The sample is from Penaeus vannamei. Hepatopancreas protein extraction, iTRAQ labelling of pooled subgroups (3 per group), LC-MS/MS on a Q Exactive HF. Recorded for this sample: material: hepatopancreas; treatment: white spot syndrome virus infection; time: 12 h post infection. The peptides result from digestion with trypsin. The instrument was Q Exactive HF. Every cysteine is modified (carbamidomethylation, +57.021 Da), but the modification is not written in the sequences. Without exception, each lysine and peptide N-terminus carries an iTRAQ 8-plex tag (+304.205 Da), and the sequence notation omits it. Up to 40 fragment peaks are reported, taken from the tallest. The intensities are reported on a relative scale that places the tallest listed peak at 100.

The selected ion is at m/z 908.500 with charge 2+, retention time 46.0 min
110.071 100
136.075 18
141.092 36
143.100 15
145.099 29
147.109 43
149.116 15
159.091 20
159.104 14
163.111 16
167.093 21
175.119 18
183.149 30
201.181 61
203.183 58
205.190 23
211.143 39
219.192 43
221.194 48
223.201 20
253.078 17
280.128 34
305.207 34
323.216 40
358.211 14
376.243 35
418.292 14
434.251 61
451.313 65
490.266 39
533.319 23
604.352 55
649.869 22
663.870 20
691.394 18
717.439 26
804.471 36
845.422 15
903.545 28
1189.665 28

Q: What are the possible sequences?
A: EVTGLVTQGHPLFN - 99%

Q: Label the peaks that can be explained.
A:
110.071  imm(H)
280.128  y_2+
358.211  internal-PLF
434.251  b_1+
490.266  y_4+
533.319  b_2+
663.870  b_10++
691.394  b_4+
804.471  b_5+
903.545  b_6+
1189.665  b_9+

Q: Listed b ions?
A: b1, b2, b4, b5, b6, b9 and b10.

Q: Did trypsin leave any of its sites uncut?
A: Count: 0.

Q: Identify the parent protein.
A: Putative hemocytin (C7M84_019118, A0A3R7P7D5), residues 430 to 443.